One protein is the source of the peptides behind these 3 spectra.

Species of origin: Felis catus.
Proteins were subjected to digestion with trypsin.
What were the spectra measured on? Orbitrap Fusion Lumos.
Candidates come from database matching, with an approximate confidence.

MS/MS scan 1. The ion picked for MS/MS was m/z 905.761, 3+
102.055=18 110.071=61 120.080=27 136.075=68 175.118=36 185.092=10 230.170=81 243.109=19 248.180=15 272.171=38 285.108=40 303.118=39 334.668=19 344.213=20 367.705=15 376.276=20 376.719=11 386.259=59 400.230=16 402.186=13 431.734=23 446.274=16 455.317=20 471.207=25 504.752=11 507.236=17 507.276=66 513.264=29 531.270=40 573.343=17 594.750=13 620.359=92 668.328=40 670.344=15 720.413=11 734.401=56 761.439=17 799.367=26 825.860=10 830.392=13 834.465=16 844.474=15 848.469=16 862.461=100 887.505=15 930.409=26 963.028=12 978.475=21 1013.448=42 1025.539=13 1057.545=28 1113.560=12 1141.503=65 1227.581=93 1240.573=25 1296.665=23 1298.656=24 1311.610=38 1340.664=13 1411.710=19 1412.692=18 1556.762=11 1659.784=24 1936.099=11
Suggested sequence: [TMT6plex]-NYINQYSDIAVQM[Oxidation]MMHMQPR - very likely
Peak labels:
H immonium	110.071
Y immonium	136.075
y1	175.118
whole tag	230.170
int(NQ)	243.109
y2	272.171
y5++	334.668
b1	344.213
y3	400.230
b2	507.276
y4	531.270
b3	620.359
y5	668.328
b4	734.401
y6	799.367
a5	834.465
b5	862.461
y7	930.409
y8-CH4SO	1013.448
y9-CH4SO	1141.503
b8	1227.581
y10-CH4SO	1240.573
y11-CH4SO	1311.610
b9	1340.664
b10	1411.710

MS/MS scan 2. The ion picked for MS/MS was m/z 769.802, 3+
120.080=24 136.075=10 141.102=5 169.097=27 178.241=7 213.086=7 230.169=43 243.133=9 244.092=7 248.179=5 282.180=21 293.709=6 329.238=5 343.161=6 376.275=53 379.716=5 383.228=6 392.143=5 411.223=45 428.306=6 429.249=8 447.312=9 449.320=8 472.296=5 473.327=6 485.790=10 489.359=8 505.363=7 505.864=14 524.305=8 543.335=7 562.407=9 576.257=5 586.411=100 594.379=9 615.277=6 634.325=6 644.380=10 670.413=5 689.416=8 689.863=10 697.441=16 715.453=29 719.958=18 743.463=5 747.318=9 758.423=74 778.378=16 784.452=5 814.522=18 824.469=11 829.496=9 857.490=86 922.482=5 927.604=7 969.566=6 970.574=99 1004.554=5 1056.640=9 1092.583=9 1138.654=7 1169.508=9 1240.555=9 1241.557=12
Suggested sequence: [TMT6plex]-VVSENVIPALELVEPIK[TMT6plex] - near certain
Peak labels:
int(PA-CO)	141.102
int(PA)	169.097
whole tag	230.169
int(LE)	243.133
int(EN)	244.092
int(IPA)	282.180
y3++	293.709
b1	329.238
int(ENV)	343.161
y1	376.275
int(PALE)	411.223
b2	428.306
y2	489.359
int(PALEL)	524.305
y3	586.411
b4	644.380
y4-H2O	697.441
y4	715.453
b5	758.423
y5	814.522
a6	829.496
b6	857.490
y6	927.604
b7	970.574
y7	1056.640
b9	1138.654

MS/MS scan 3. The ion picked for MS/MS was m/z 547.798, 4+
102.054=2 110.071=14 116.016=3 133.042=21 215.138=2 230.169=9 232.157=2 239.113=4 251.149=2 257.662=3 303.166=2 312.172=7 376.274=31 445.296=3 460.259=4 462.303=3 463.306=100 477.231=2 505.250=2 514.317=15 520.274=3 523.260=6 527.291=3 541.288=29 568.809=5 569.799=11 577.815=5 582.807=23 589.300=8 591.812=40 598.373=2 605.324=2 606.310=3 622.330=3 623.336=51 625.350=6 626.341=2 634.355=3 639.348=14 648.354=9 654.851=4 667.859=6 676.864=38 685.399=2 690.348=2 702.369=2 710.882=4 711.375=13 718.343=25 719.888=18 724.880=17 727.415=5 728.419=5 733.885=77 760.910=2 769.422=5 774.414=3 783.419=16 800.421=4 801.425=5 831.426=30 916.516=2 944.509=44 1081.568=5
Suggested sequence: [TMT6plex]-TEEEIIHTLGNVC[Carbamidomethyl]SK[TMT6plex] - near certain
Peak labels:
E immonium	102.054
H immonium	110.071
C(cam) immonium	133.042
int(TL)	215.138
whole tag	230.169
y2++	232.157
int(HT)	239.113
int(IH)	251.149
y3-H2O++	303.166
y3++	312.172
y1	376.274
y2-H2O	445.296
b2	460.259
y2	463.306
b7++	541.288
b8-H2O++	582.807
b3	589.300
b8++	591.812
y3-H2O	605.324
y3-NH3	606.310
y3	623.336
b9-H2O++	639.348
b9++	648.354
b10-H2O++	667.859
b10++	676.864
a4	690.348
b4	718.343
b11-H2O++	724.880
b11++	733.885
b12-H2O++	774.414
b12++	783.419
b5	831.426
a6	916.516
b6	944.509
b7	1081.568

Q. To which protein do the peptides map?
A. Prosaposin (PSAP, A0ABI7YHN0).

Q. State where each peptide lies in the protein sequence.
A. NYINQYSDIAVQMMMHMQPR (290-309), VVSENVIPALELVEPIK (334-350), TEEEIIHTLGNVCSK (381-395).

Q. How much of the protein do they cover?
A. 9%, that is 52 of 571 residues.